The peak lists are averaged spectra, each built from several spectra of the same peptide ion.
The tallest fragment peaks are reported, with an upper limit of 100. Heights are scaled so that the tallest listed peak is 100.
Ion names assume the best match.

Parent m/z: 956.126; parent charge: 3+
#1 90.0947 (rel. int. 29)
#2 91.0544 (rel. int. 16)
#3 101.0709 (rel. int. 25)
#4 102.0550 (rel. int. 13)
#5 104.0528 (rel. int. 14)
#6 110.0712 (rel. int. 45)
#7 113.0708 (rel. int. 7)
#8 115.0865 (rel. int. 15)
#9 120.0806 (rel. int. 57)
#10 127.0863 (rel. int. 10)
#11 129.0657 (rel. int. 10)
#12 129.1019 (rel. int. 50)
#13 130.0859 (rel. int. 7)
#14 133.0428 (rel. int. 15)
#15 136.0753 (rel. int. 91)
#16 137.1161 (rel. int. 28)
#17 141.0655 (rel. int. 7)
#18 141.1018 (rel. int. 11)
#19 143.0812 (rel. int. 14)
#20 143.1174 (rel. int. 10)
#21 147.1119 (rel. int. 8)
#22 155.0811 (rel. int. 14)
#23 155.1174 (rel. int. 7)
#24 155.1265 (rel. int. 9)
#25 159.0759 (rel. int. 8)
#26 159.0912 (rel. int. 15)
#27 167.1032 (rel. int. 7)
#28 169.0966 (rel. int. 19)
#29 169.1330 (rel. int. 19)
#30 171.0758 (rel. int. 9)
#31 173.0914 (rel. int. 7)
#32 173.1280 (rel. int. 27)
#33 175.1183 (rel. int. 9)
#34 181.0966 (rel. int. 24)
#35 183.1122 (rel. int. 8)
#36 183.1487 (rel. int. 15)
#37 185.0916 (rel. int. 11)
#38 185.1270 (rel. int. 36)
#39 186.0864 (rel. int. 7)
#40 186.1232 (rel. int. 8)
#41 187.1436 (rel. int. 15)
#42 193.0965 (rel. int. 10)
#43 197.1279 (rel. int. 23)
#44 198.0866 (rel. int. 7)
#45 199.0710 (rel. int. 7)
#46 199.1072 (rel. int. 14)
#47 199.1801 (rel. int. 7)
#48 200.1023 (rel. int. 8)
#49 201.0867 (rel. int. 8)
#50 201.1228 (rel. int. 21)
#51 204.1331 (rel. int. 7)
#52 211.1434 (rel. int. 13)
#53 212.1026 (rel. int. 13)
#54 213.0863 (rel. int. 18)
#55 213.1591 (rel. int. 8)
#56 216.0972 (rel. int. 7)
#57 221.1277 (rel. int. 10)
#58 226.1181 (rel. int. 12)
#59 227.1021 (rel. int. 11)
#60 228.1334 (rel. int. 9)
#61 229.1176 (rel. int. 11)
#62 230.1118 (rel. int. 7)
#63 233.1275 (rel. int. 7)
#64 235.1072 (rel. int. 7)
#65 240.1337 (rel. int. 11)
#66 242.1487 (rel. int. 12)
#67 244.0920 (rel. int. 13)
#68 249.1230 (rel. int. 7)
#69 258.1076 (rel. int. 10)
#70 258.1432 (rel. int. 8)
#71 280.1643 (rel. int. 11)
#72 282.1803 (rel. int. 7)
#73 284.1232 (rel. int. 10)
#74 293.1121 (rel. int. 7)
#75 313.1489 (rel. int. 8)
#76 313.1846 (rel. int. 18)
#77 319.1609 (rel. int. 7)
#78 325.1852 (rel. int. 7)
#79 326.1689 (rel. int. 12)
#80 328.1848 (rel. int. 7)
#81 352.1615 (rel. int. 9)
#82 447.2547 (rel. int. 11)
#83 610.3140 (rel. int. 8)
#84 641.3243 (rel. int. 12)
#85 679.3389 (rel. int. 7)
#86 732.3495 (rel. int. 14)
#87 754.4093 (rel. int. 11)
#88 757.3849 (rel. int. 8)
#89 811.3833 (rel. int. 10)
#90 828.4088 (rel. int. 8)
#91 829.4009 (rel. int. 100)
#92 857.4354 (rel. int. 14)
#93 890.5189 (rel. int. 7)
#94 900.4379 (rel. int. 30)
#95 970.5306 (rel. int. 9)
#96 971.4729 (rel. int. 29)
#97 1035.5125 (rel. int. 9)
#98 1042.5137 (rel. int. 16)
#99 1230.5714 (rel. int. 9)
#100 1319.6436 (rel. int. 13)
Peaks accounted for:
147.1119 → y1
204.1331 → y2
319.1609 → y3
447.2547 → y4
610.3140 → y5
757.3849 → y6
185.1270 → b2
242.1487 → b3
129.1019 → y1-H2O
130.0859 → y1-NH3
186.1232 → y2-H2O
102.0550 → Imm-E
104.0528 → Imm-M
120.0806 → Imm-F
133.0428 → Imm-C(cam)
136.0753 → Imm-Y
Top candidate: AA[+42.0470]GYELGKDITLAMDC[+57.0215]AASEFYKDGK [fairly high, 90%]
Molecular formula: C126H196N30O42S2 | Monoisotopic mass: 2865.3565 Da | Bonds covered: 8 of 25 | Source protein: Enolase (eno, P0A6P9) | Position in protein: 232-257 | Taxon: Escherichia coli

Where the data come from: The sample is from Escherichia coli. The experiment used HCD for fragmentation.